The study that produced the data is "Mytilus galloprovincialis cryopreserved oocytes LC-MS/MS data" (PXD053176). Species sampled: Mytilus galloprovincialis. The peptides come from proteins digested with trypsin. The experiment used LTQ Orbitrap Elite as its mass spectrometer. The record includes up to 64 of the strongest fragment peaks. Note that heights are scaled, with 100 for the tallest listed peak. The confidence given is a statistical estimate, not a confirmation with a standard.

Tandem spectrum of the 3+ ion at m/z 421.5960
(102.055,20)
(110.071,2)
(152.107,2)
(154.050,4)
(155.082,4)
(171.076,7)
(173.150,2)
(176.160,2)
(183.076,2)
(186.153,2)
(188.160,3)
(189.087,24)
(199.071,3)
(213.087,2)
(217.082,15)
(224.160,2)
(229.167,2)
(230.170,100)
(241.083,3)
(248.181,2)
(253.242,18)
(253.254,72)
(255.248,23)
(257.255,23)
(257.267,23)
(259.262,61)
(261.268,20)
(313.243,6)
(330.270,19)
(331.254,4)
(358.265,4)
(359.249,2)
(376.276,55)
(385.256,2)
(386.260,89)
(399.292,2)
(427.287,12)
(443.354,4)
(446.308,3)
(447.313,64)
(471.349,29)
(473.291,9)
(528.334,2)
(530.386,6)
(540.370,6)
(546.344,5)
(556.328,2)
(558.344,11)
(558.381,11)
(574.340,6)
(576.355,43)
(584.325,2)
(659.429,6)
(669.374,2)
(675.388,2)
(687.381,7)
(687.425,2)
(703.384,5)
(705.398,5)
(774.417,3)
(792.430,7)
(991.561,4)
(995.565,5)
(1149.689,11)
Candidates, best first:
- IK(+229.16)SEEAK(+229.16) (0.50)
- LK(+229.16)SEEAK(+229.16) (0.50)
I/L variants: identical fragment masses.
Neutral mass: 1261.766 Da
Peak annotations, assuming the first: immonium E (102.055), y2++ (224.160), whole tag (230.170), y1-H2O (358.265), y1-NH3 (359.249), y1 (376.276), a2 (443.354), y2 (447.313), b2 (471.349), a3 (530.386), b3-H2O (540.370), K(+229.16)SE-H2O internal (556.328), y3-H2O (558.344), b3 (558.381), K(+229.16)SE internal (574.340), y3 (576.355), a4 (659.429), b4 (687.425), K(+229.16)SEE internal (703.384), y4 (705.398), y5-H2O (774.417), y5 (792.430), y6 (1149.689)